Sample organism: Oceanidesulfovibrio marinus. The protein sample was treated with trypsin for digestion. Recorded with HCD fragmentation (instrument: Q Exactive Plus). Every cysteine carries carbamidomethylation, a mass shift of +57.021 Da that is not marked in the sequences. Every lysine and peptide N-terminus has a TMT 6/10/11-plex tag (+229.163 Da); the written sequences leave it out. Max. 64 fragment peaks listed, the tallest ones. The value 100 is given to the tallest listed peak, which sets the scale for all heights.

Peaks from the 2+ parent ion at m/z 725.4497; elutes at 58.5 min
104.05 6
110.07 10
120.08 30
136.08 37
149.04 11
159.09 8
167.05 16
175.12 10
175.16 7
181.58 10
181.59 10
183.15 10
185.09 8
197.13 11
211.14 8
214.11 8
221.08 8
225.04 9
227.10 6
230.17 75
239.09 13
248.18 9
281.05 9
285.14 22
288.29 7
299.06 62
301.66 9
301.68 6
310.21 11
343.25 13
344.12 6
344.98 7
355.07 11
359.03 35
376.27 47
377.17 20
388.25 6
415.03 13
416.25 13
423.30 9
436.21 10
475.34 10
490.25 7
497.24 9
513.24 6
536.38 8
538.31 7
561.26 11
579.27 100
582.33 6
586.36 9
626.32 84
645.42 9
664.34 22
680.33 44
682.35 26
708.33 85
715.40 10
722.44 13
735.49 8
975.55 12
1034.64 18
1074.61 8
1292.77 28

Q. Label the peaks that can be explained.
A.
  376.27 y1
  475.34 y2
  735.49 y4
  1034.64 y7
  416.25 b1
  586.36 b3
  715.40 b4
  975.55 b6
  1074.61 b7
  388.25 a1
  120.08 Imm-F
  159.09 Imm-W
  230.17 intact tag

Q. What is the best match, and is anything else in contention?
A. WGLEFLVK
Confidence: confident

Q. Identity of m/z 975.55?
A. You are looking at b6 at m/z 975.55, which corresponds to the first 6 residues (WGLEFL), charge 1+.

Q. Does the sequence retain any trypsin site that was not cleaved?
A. Missed cleavages: none.

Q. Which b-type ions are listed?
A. b1, b3, b4, b6 and b7.